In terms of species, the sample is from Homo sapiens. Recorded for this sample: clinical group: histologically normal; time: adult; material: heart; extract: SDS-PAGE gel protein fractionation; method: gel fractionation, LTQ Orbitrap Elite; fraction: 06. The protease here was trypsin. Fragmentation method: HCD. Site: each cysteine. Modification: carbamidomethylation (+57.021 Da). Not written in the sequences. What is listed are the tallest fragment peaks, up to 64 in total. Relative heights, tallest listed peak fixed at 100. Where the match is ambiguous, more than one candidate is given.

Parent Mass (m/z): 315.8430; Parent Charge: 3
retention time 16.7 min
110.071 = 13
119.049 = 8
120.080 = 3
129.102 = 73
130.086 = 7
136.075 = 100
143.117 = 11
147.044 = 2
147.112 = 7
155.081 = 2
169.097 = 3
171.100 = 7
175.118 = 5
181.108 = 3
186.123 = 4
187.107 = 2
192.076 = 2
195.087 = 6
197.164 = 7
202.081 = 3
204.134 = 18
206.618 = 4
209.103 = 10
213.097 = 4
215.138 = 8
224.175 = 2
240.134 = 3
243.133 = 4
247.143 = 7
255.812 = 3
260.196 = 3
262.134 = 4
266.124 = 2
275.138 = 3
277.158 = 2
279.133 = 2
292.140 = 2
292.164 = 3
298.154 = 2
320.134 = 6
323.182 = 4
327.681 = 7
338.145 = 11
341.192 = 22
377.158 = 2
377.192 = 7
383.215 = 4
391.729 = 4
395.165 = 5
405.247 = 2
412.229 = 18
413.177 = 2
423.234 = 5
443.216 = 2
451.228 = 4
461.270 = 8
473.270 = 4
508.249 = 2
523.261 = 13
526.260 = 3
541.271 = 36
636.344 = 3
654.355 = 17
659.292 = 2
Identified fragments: immonium Y (136.08), y1-H2O (129.10), y5 (541.27), y3 (341.19), y4 (412.23), y2 (204.13), y6 (654.36), immonium H (110.07), y5-H2O (523.26), int. EAH (338.15), int. AH (209.10), int. IE-CO (215.14), y1 (147.11), y1-NH3 (130.09), y3++ (171.10), y6++ (327.68), int. HG (195.09), int. EAH-H2O (320.13), int. EAHG (395.17), y7++ (391.73), int. IE (243.13), int. IEAH (451.23), y2-H2O (186.12), y7-NH3++ (383.22), y4++ (206.62), y3-H2O (323.18), y5-H2O++ (262.13), b2-NH3 (275.14), b2 (292.16), y6-H2O (636.34), int. AH-CO (181.11), int. AHG (266.12), y2-NH3 (187.11), b3 (405.25)
Best hit: YKIEAHGK [0.99]
Modified residues: none | Elemental formula: C43H68N12O12 | Monoisotopic mass: 944.5080 Da | Matched intensity: 79% | Backbone bonds with an ion: 7 of 7 | Protein: Titin (TTN, Q8WZ42) | Protein positions: 2578-2585 | Order not fixed by the main ion series: none